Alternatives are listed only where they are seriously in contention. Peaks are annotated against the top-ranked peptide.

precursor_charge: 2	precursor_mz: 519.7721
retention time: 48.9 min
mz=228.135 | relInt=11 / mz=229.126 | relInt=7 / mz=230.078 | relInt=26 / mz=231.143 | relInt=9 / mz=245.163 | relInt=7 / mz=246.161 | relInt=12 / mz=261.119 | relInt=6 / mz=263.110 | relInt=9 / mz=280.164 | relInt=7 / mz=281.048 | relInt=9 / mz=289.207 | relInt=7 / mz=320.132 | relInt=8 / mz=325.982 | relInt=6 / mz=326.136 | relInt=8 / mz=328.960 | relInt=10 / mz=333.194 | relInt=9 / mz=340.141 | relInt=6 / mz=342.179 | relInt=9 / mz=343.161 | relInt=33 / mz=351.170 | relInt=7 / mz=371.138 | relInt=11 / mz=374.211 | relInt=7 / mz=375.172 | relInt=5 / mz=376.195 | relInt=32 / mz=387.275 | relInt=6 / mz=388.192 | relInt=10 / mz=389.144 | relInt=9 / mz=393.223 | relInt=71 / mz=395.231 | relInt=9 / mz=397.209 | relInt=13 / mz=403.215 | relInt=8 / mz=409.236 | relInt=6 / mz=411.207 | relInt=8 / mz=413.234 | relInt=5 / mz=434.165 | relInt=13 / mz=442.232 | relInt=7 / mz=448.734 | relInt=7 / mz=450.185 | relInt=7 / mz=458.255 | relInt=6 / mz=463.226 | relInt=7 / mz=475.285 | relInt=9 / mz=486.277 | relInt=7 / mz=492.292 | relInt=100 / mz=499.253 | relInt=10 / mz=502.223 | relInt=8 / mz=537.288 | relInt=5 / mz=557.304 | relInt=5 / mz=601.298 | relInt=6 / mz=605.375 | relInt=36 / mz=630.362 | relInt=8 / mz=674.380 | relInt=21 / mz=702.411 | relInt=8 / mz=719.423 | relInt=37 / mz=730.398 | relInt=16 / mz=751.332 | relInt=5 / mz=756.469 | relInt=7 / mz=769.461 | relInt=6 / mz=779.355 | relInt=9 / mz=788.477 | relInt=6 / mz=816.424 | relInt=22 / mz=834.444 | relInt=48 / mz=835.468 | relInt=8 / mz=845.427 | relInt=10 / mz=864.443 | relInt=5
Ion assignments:
- 393.22: y3 +FAR
- 492.29: y4 +V
- 605.38: y5 +L
- 719.42: y6 +N
- 834.44: y7 +D
- 434.17: b4
- 229.13: y2-NH3
- 376.20: y3-NH3
- 816.42: y7-H2O
- 228.14: int NL
- 230.08: int DN
- 343.16: int DNL
- 442.23: int DNLV
Best hit: GFDNLVFAR [confident, 99%]
Modifications: none
Molecular formula: C48H71N13O13
Intensity explained: 52%
Bond coverage: 5 of 8
Observed mass: 1037.530 Da
Order taken from the database: G1-F2, F7-R9

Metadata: The sample is from Arabidopsis thaliana. Sample conditions: extract: IgG bead affinity purification, in-gel tryptic digest. The protein sample was treated with trypsin for digestion. The experiment used maXis as its mass spectrometer.